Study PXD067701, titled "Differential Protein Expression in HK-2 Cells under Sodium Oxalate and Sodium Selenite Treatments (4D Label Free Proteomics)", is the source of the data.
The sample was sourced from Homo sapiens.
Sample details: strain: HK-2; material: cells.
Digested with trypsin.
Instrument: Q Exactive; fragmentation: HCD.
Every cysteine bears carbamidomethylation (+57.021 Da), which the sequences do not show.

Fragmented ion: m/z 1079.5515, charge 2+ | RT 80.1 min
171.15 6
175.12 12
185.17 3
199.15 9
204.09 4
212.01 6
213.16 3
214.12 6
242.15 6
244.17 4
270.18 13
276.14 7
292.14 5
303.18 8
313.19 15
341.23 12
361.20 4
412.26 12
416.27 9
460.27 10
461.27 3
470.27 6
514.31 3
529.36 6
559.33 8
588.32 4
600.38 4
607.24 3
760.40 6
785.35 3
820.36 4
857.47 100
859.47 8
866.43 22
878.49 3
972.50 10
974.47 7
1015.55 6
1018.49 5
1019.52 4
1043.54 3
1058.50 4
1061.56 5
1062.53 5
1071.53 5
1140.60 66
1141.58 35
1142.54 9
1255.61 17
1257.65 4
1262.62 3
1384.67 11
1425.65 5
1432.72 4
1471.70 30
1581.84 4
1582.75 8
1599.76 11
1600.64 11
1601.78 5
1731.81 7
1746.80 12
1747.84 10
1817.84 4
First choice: VVAAAFQSEDPADPCALLQR (firm, 99%)
Modifications: only the fixed ones
Chemical formula: C93H148N26O31S
Monoisotopic mass: 2157.0525 Da
Error: +16.7 ppm
Cleavages seen: 17 of 19
Neutral mass: 2157.088 Da
Fragment assignments:
ion	m/z
y7	857.47
y10	1140.60
y13	1471.70
y11	1255.61
b3	270.18
y15	1746.80
y1	175.12
b4	341.23
b5	412.26
y14	1599.76
y12	1384.67
y8	972.50
y3	416.27
b2	199.15
b6	559.33
y14-NH3	1582.75
y2	303.18
internal LQ	242.15
internal AAA	214.12
y4	529.36
a2	171.15
b10	1018.49
y16	1817.84
y5	600.38
y9	1043.54